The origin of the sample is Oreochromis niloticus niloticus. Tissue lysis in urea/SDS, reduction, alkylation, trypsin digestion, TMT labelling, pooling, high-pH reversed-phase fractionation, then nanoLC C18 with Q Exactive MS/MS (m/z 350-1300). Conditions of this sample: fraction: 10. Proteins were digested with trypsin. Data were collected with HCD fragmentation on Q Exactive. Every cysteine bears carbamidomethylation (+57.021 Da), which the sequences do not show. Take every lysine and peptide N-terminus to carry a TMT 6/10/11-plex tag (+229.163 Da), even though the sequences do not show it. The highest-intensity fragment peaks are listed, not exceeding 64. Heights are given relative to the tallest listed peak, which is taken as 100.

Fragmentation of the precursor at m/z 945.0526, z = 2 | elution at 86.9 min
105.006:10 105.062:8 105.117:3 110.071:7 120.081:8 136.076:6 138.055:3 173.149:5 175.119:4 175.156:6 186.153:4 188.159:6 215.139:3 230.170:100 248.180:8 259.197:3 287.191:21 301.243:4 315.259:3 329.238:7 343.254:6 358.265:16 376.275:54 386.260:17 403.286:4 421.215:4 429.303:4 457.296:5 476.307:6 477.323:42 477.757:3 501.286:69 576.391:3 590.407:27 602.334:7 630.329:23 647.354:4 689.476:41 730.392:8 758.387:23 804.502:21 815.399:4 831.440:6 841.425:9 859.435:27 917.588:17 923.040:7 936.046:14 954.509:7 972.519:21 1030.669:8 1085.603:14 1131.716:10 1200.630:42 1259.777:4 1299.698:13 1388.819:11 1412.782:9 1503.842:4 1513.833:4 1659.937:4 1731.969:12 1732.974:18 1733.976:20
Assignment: GVDEQTIIDVLTK
Posterior probability: 99%
PTMs: only the fixed ones | Chemical formula: C78[13C]8H147N17[15N]2O27 | Mass error: -0.9 ppm | Protein match: Annexin (ANXA2, I3KDQ2) | Residues: 59-71 | Neutral mass: 1888.091 Da | Stretches of unproven order: none
Ion assignments:
105.006 10 unknown
105.062 8 unknown
105.117 3 unknown
110.071 7 unknown
120.081 8 unknown
136.076 6 unknown
138.055 3 unknown
173.149 5 unknown
175.119 4 unknown
175.156 6 unknown
186.153 4 unknown
188.159 6 unknown
215.139 3 TI internal
230.170 100 intact tag
248.180 8 unknown
259.197 3 a_1
287.191 21 b_1
301.243 4 unknown
315.259 3 unknown
329.238 7 unknown
343.254 6 unknown
358.265 16 a_2
376.275 54 y_1
386.260 17 b_2
403.286 4 unknown
421.215 4 unknown
429.303 4 unknown
457.296 5 unknown
476.307 6 unknown
477.323 42 y_2
477.757 3 unknown
501.286 69 b_3
576.391 3 unknown
590.407 27 y_3
602.334 7 a_4
630.329 23 b_4
647.354 4 unknown
689.476 41 y_4
730.392 8 a_5
758.387 23 b_5
804.502 21 y_5
815.399 4 unknown
831.440 6 a_6
841.425 9 b_6-H2O
859.435 27 b_6
917.588 17 y_6
923.040 7 unknown
936.046 14 prec-H2O++
954.509 7 b_7-H2O
972.519 21 b_7
1030.669 8 y_7
1085.603 14 b_8
1131.716 10 y_8
1200.630 42 b_9
1259.777 4 y_9
1299.698 13 b_10
1388.819 11 y_10
1412.782 9 b_11
1503.842 4 y_11
1513.833 4 b_12
1659.937 4 unknown
1731.969 12 unknown
1732.974 18 unknown
1733.976 20 unknown